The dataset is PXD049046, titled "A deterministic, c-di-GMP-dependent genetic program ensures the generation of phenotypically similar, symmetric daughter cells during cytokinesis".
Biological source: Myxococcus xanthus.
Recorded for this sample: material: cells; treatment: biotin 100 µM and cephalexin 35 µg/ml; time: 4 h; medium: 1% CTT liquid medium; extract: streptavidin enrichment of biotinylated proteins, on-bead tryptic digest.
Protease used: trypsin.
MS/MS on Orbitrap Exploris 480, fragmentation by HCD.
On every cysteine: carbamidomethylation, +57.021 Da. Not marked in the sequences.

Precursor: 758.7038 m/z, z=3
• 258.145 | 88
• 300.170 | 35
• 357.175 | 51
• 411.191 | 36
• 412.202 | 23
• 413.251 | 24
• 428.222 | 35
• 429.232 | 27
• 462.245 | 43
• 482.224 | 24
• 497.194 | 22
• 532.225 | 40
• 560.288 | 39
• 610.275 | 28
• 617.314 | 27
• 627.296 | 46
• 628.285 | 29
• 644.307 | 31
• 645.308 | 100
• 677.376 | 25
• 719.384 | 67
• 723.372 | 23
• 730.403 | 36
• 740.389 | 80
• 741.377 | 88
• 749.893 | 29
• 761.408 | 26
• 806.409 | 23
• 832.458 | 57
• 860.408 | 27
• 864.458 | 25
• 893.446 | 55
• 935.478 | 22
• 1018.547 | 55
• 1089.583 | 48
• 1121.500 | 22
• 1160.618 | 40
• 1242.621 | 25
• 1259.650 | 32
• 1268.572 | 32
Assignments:
* 677.38 = y6
* 806.41 = y7
* 893.45 = y8
* 497.19 = b6
* 610.28 = b7
* 1121.50 = b12
* 1268.57 = b13
Likeliest peptide: (-17.03)-QAGADAIHPGYGFLSENAAFVR - 90%
Chemical formula: C103H148N28O31; Calculated monoisotopic mass: 2273.0865 Da; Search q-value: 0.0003; Measured neutral mass: 2273.090 Da; Order not fixed by the main ion series: Q1-A6, H8-G12, N17-R22